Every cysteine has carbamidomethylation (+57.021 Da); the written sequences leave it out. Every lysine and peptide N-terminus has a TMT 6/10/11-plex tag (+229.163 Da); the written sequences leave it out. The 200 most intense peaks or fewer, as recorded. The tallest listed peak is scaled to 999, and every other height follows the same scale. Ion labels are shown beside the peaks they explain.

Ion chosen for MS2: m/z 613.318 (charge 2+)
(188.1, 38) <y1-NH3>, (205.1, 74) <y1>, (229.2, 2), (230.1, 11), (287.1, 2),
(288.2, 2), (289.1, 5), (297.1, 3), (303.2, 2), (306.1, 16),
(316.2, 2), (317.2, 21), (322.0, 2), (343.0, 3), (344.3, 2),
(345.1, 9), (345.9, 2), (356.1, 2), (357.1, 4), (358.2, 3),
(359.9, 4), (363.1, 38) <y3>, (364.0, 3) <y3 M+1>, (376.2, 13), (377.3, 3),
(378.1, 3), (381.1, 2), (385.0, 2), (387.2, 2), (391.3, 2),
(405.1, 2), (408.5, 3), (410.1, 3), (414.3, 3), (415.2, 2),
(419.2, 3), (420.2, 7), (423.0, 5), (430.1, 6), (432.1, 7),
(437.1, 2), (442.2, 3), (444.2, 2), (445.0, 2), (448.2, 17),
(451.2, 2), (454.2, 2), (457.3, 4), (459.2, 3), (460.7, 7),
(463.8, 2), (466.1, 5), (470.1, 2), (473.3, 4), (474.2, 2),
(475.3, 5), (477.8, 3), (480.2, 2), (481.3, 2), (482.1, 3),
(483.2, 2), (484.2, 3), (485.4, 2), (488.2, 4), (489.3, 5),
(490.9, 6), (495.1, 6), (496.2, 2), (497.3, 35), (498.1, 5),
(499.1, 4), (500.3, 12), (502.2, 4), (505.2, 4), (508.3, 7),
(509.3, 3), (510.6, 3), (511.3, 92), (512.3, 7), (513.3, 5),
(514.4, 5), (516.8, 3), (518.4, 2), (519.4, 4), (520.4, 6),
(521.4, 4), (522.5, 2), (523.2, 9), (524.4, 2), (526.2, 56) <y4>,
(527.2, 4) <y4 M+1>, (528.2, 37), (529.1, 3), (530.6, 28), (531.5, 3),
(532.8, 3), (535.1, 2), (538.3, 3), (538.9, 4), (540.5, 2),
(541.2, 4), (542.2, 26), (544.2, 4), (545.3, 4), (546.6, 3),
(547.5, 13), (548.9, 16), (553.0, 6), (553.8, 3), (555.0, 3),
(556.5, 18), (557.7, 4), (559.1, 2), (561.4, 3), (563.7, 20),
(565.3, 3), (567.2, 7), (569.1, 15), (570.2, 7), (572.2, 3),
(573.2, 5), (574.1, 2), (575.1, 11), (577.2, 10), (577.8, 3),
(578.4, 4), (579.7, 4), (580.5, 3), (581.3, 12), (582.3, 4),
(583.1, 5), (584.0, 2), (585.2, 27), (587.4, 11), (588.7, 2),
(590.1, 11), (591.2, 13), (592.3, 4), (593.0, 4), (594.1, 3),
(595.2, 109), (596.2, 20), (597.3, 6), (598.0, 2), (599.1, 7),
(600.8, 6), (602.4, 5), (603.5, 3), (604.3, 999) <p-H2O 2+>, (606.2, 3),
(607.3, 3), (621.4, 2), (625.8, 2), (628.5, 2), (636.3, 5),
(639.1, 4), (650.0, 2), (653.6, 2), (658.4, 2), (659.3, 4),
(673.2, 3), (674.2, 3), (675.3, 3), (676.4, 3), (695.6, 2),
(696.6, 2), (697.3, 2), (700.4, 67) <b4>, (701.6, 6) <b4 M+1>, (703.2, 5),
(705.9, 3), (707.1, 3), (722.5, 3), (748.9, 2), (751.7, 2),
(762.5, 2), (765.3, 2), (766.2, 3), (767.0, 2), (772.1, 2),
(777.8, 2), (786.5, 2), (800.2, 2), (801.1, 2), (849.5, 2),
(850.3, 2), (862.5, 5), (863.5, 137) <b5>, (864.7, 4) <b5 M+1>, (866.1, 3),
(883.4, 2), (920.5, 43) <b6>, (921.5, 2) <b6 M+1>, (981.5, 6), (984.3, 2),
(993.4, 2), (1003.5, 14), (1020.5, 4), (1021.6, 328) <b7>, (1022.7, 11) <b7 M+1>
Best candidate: LDELYGTW
Posterior probability: 99%
Mods: only the fixed ones
Molecular formula: C55[13C]4H85N10[15N]O17
Measured neutral mass: 1224.621 Da
Cleavage: one end was not made by the enzyme
Stretches of unproven order: L1-L4

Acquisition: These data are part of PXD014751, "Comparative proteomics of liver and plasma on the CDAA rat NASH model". Biological source: Rattus norvegicus. Experimental condition: strain: Han Wistar (RjHan:WI); time: 12 weeks on diet; diet: CDAA and CSAA animals mixed in one TMT plex. Proteins were digested with trypsin. For these measurements the instrument was Orbitrap Fusion Lumos and fragmentation was done by CID. Fragment masses are of low resolution, good to about 0.5 m/z.